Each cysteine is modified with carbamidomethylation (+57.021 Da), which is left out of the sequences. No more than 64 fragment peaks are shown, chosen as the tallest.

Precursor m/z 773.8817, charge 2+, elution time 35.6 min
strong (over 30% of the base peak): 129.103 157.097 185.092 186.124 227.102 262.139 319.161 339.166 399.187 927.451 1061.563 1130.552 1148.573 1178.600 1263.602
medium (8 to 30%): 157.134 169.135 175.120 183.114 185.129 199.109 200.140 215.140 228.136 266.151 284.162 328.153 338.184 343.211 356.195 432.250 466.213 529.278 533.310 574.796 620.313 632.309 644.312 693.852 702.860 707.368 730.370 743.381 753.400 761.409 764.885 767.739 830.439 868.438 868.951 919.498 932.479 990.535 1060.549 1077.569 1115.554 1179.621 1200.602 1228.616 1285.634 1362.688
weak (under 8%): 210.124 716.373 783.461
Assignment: SPVDGSLRDGMLGKD
Match confidence: 99%
Mods: none | Formula: C63H107N19O24S | Theoretical neutral mass: 1545.7457 Da | Precursor mass error: +2.0 ppm | Explained intensity: 47% | Cleavages seen: 9 of 14 | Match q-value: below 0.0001 | Source protein: Chalcone isomerase domain-containing protein (MXAN_4947, Q1D2M0) | Position in protein: 171-185 | Taxon: Myxococcus xanthus | Observed mass: 1545.749 Da | Residues the ladder does not order: G5-D9, G10-M11
Labelled peaks:
- a2, 157.097
- b2, 185.092
- int(GK), 186.124
- y2, 262.139
- b3-H2O, 266.151
- b3, 284.162
- y3, 319.161
- b4, 399.187
- y4, 432.250
- y11^2+, 574.796
- y6, 620.313
- y12^2+, 632.309
- b14^2+, 707.368
- y14^2+, 730.370
- precursor-H2O^2+, 764.885
- b9, 927.451
- y11-H2O, 1130.552
- y11, 1148.573
- b12, 1228.616
- y12, 1263.602
- b13, 1285.634
- y13, 1362.688
Another precursor seems to contribute: AAPETSASAEVSITGR (2+, m/z 773.89): y1 175.120, y5 533.310, y9 919.498, y10 990.535, y11 1077.569

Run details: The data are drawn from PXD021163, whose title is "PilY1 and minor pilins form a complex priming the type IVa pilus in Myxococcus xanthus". The specimen is from Myxococcus xanthus DK 1622. Experimental condition: strain: DK1622 derivative. Digestion was done with trypsin. These spectra were measured on Q Exactive.